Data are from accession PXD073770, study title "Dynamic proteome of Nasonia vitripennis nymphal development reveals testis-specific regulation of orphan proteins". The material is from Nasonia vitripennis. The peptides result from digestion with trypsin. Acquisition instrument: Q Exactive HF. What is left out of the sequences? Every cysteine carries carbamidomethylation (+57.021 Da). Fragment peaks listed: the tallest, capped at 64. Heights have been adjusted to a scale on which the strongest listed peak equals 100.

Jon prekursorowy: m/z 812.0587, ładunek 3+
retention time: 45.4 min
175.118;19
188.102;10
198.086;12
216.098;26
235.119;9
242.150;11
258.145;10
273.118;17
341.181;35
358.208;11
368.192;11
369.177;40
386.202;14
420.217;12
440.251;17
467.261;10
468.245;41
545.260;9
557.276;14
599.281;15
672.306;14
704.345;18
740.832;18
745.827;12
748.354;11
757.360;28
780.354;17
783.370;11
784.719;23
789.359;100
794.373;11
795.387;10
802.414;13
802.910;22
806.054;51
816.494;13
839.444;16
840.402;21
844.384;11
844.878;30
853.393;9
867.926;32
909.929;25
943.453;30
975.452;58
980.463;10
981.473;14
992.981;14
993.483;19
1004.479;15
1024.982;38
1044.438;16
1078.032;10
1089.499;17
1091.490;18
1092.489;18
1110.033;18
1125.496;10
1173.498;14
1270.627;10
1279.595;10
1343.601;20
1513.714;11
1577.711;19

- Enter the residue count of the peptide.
  Its length is 23 residues.

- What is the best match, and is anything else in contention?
  QSGLVMLQPHGLEGM[Oxidation]GPEHSSAR [high, 99%]

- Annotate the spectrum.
  175.118 y1, 188.102 a2, 198.086 b2-H2O, 216.098 b2, 235.119 internal PH, 242.150 internal LQ, 258.145 internal SGL, 273.118 b3, 358.208 a4, 368.192 b4-H2O, 369.177 b4-NH3, 386.202 b4, 420.217 y4, 467.261 b5-H2O, 468.245 b5-NH3, 557.276 y5, 599.281 b6-NH3, 672.306 y13 2+, 740.832 y14 2+, 757.360 y15-CH4SO 2+, 780.354 y15-H2O 2+, 783.370 y7, 789.359 y15 2+, 806.054 precursor-H2O 3+, 839.444 b8-H2O, 840.402 y8, 844.384 y16-H2O 2+, 844.878 y16-NH3 2+, 853.393 y16 2+, 909.929 y17 2+, 943.453 y18-CH4SO 2+, 975.452 y18 2+, 992.981 y19-CH4SO 2+, 993.483 y19-CH4SO 2+ M+1, 1024.982 y19 2+, 1044.438 y10, 1078.032 y21-CH4SO 2+, 1110.033 y21 2+, 1173.498 y11, 1279.595 y13-CH4SO, 1343.601 y13, 1513.714 y15-CH4SO, 1577.711 y15

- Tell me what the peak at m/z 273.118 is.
  m/z: 273.118 | Ion: b3 | Description: the first 3 residues (QSG), charge 1+

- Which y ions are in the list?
  y1, y4, y5, y7, y8, y10, y11, y13, y14, y15, y16, y17, y18, y19 and y21.